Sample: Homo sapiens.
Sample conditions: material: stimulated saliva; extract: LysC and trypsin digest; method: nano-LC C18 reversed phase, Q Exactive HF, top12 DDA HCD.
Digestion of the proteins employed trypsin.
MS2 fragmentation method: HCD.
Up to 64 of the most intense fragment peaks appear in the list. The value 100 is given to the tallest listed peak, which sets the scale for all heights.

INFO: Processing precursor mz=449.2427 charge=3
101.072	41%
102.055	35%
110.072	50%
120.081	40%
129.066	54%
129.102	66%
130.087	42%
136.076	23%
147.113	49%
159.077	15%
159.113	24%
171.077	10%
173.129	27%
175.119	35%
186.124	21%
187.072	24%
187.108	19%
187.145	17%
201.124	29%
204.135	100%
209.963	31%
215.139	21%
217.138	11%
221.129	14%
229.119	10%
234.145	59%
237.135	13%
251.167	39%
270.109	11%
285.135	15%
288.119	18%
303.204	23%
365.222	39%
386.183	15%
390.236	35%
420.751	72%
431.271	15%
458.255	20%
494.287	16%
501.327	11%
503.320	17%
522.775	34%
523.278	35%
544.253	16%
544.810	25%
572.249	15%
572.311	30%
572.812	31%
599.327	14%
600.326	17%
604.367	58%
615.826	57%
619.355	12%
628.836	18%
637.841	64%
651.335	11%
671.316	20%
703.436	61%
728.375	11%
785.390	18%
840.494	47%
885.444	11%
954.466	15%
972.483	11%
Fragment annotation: 147.113 (y1 +K), 204.135 (y2 +G), 458.255 (y9^2), 522.775 (y10^2 +E), 572.311 (y11^2 +V), 637.841 (y12^2 +M), 129.102 (y1-H2O), 130.087 (y1-NH3), 186.124 (y2-H2O), 187.108 (y2-NH3), 728.375 (y7-NH3), 628.836 (y12-H2O^2), 102.055 (imm(E)), 523.278 (y10^2 M+1), 572.812 (y11^2 M+1)
Candidates, best first: {"AMVEAVQ(+0.98)LIADGK": "65%", "AMVEAVQLIADGK with an M+1 precursor": "5%"}
Either deamidation, or the instrument picked a heavier isotope.
Neutral mass: 1344.706 Da